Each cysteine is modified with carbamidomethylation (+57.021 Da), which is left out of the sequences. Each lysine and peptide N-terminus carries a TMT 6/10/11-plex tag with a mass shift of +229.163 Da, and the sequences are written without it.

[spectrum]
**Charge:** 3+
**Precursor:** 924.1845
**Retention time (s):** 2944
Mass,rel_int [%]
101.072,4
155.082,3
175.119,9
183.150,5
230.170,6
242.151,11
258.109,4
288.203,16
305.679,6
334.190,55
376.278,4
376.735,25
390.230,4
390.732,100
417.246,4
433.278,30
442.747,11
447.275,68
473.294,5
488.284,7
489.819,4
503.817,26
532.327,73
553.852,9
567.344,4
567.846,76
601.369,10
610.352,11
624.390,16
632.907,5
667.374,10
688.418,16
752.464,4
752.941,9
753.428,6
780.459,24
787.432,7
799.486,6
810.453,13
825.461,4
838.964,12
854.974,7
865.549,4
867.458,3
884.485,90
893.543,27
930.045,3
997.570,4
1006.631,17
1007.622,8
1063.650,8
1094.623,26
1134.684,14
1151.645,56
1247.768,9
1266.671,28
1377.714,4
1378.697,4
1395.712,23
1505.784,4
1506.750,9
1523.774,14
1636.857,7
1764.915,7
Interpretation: AATHGLILGALQEDGPLPGELAELR - 99%
Elemental formula: C120[13C]4H205N32[15N]O38
Theoretical neutral mass: 2769.5228 Da
Error: +3.2 ppm
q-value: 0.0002
From protein: RUS family member 1 (Rusf1, Q499P8)
Taxon: Rattus norvegicus
Order not shown by the fragments: A1-T3, G19-E20
Annotated peaks:
| m/z | ion |
|---|---|
| 101.072 | imm Q |
| 155.082 | int(GP) |
| 175.119 | y1 |
| 230.170 | whole tag |
| 242.151 | int(LQ) |
| 258.109 | int(QE) |
| 288.203 | y2 |
| 305.679 | b4(2+) |
| 334.190 | b5(2+) |
| 390.732 | b6(2+) |
| 417.246 | y3 |
| 442.747 | y8(2+) |
| 447.275 | b7(2+) |
| 473.294 | b3 |
| 488.284 | y4 |
| 503.817 | b8(2+) |
| 532.327 | b9(2+) |
| 567.846 | b10(2+) |
| 601.369 | y5 |
| 610.352 | b4 |
| 624.390 | b11(2+) |
| 667.374 | b5 |
| 688.418 | b12(2+) |
| 752.464 | a6 |
| 752.941 | b13(2+) |
| 780.459 | b6 |
| 787.432 | y7 |
| 810.453 | b14(2+) |
| 838.964 | b15(2+) |
| 865.549 | a7 |
| 867.458 | y8-17 |
| 884.485 | y8 |
| 893.543 | b7 |
| 997.570 | y9 |
| 1006.631 | b8 |
| 1063.650 | b9 |
| 1094.623 | y10 |
| 1134.684 | b10 |
| 1151.645 | y11 |
| 1247.768 | b11 |
| 1266.671 | y12 |
| 1377.714 | y13-18 |
| 1378.697 | y13-17 |
| 1395.712 | y13 |
| 1506.750 | y14-17 |
| 1523.774 | y14 |
| 1636.857 | y15 |
| 1764.915 | y17 |

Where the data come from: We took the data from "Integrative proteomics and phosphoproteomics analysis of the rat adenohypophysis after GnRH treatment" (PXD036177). The sample was obtained from Rattus norvegicus. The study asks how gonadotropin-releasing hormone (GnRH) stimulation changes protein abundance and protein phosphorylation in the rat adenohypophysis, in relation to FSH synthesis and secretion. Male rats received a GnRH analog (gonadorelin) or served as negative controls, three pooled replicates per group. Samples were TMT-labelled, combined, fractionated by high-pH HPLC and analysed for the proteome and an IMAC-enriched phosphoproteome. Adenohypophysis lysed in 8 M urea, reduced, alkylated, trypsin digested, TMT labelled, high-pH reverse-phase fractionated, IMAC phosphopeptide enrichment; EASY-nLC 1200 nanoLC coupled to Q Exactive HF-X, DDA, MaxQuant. Sample conditions: material: adenohypophysis; multiplexed conditions: negative control and GnRH (gonadorelin) treated. The protein sample was treated with trypsin for digestion. Fragmentation used: HCD.